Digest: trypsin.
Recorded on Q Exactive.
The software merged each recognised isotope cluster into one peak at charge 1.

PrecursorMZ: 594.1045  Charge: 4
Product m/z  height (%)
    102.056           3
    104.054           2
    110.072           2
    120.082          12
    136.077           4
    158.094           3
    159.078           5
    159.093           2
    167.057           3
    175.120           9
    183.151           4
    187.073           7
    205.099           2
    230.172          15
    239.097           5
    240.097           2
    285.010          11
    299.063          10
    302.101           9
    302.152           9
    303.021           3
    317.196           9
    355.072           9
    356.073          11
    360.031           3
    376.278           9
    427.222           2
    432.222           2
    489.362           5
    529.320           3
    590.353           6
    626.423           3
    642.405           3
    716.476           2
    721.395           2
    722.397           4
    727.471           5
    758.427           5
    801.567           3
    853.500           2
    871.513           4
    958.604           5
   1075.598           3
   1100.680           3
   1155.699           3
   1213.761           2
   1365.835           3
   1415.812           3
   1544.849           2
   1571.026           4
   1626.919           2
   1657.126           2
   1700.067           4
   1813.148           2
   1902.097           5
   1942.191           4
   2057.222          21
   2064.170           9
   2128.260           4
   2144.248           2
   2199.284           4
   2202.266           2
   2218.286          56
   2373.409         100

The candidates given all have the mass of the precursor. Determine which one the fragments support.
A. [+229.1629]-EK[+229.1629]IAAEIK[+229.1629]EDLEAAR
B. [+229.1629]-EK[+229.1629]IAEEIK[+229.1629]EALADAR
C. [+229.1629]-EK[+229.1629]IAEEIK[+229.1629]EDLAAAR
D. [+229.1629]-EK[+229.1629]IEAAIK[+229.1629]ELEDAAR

Selected: D, [+229.1629]-EK[+229.1629]IEAAIK[+229.1629]ELEDAAR.

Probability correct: 99%
Labelled peaks:
102.056	immonium E
158.094	y1-NH3+
175.120	y1+
230.172	cleaved tag
317.196	y3+
432.222	y4+
716.476	b2+
801.567	a3+
958.604	b4+
1100.680	b6+
1213.761	b7+
1415.812	y11+
1544.849	y12+
1571.026	b8+
1700.067	b9+
1813.148	b10+
1942.191	b11+
2057.222	b12+
2128.260	b13+
2199.284	b14+
2373.409	prec+